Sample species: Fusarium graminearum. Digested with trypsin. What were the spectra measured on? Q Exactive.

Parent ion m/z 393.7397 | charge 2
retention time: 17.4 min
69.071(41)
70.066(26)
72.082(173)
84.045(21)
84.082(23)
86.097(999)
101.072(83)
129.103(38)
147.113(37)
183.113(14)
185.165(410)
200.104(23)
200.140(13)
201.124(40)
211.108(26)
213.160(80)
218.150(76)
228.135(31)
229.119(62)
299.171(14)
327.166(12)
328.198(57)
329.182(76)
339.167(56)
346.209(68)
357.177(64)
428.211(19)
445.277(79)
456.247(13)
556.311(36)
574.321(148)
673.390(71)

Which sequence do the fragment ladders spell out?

The precursor is at m/z 393.7397, its charge is 2+, and its neutral mass is 785.465 Da.

y series | from C-terminus | start H2O + H+ (19.018):
y1 147.113: +128.095 = K
y2 218.150: +71.037 = A
y3 346.209: +128.059 = Q
y4 445.277: +99.068 = V
y5 574.321: +129.044 = E
y6 673.390: +99.069 = V
MH+ - last y ion: 113.08 = L/I

Record: peptide IVEVQAK, matched; mass 785.465 Da, calculated. The mass differences alone cannot distinguish L from I.

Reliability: 99%
Peaks accounted for: 86.097 imm. L/I, 185.165 a2, 72.082 imm. V, 574.321 y5, 101.072 imm. Q, 213.160 b2, 445.277 y4, 329.182 y3-NH3, 218.150 y2, 673.390 y6, 346.209 y3, 357.177 internal EVQ, 229.119 internal VE, 328.198 y3-H2O, 339.167 internal EVQ-H2O, 201.124 y2-NH3, 129.103 y1-H2O, 147.113 y1, 556.311 y5-H2O, 228.135 internal VQ, 211.108 internal VE-H2O, 84.082 imm. K-NH3, 200.104 internal QA, 84.045 imm. E-H2O, 299.171 internal VQA, 456.247 internal VEVQ, 200.140 y2-H2O